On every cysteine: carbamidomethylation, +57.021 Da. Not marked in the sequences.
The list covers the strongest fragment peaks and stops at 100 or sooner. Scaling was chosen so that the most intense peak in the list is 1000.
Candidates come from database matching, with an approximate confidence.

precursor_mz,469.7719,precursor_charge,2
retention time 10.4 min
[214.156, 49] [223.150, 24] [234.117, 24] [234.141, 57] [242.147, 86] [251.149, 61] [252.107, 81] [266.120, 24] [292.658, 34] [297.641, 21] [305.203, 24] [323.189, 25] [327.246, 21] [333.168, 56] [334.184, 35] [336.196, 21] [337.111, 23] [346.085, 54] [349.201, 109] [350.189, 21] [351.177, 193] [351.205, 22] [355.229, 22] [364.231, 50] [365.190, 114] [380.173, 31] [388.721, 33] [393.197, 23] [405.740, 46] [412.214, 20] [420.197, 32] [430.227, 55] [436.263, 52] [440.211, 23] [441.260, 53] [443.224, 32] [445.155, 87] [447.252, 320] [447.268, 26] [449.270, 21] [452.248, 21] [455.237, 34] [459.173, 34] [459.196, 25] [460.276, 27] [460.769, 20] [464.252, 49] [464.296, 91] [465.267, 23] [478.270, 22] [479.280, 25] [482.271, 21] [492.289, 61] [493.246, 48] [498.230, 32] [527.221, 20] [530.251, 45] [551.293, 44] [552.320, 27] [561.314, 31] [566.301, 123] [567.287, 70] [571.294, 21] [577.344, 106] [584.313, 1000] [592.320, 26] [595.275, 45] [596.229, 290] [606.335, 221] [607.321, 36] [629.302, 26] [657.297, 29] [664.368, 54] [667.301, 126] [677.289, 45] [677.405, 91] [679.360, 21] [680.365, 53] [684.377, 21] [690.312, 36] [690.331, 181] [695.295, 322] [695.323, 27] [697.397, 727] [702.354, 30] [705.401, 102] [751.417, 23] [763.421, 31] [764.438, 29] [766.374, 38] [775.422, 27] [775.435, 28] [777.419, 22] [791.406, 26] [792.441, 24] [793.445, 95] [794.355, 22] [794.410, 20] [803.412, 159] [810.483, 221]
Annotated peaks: 214.156 is a3, 234.141 is y2, 242.147 is b3, 251.149 is internal IH, 252.107 is internal HN, 292.658 is y5(2+), 349.201 is y6(2+), 351.177 is internal HNV, 355.229 is b4, 364.231 is internal LIH, 365.190 is internal IHN, 405.740 is y7(2+), 430.227 is y4-NH3, 441.260 is y8(2+), 447.252 is y4, 460.769 is precursor-H2O(2+), 464.296 is a5, 492.289 is b5, 566.301 is y5-H2O, 567.287 is y5-NH3, 584.313 is y5, 606.335 is b6, 677.405 is a7, 680.365 is y6-NH3, 697.397 is y6, 705.401 is b7, 764.438 is a8, 792.441 is b8, 793.445 is y7-NH3, 810.483 is y7
Best match: GALIHNVSK, firm
Mods: none; Elemental formula: C41H71N13O12; Monoisotopic mass: 937.5345 Da; Error: -5.6 ppm; Share of listed intensity explained: 58%; Bonds covered: 8 of 8; Protein: 1-phosphatidylinositol 4,5-bisphosphate phosphodiesterase gamma-2 (PLCG2, P16885); Residues: 793-801; Residues whose order the peaks leave open: none

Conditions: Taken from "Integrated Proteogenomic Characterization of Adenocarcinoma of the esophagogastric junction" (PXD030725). The sample analysed here came from Homo sapiens. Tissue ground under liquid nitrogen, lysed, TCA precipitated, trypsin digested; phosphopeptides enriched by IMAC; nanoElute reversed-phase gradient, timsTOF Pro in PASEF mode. Recorded for this sample: material: esophagogastric junction tissue. The digesting enzyme was trypsin.